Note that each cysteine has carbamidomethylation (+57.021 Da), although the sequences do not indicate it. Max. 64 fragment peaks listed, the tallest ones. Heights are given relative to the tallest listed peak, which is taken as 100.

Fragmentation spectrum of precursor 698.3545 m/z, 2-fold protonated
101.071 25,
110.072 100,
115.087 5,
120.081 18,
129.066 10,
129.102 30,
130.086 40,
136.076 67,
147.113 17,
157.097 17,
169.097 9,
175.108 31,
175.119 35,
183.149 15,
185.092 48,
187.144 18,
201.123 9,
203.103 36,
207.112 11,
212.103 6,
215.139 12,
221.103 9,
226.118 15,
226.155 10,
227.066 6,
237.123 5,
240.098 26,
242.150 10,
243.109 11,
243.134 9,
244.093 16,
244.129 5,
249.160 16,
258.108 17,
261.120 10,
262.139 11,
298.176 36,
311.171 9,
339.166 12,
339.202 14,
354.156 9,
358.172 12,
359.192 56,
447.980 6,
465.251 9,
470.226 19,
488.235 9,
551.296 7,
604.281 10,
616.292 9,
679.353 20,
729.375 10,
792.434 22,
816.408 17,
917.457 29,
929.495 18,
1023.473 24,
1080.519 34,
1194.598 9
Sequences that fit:
1. TTIYTSLQEPDK [very strong]
Elemental formula: C61H98N14O23; Monoisotopic mass: 1394.6929 Da; Source protein: Antitoxin SocA-like Panacea domain-containing protein (Synpcc7942_0762, Q31Q75); Species: Synechococcus elongatus
Explained peaks: Q immonium = 101.071, y1-H2O = 129.102, y1-NH3 = 130.086, Y immonium = 136.076, y1 = 147.113, a2 = 175.108, b2-H2O = 185.092, int(TI-CO) = 187.144, int(SL) = 201.123, b2 = 203.103, int(TI) = 215.139, int(QE-H2O) = 240.098, int(LQ) = 242.150, y2-H2O = 244.129, int(QE) = 258.108, y2 = 262.139, b3-H2O = 298.176, y3 = 359.192, y4-H2O = 470.226, y4 = 488.235, y5 = 616.292, y6 = 729.375, y7 = 816.408, y8 = 917.457, y9 = 1080.519

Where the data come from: Sample species: Synechococcus elongatus PCC 7942 = FACHB-805. Sample conditions: strain: PCC 7942; material: isolated thylakoid membranes; genotype: wild type; medium: BG11; treatment: growth light (40 µmol photons m-2 s-1); time: 14 days. The digesting enzyme was trypsin. The instrument was Q Exactive.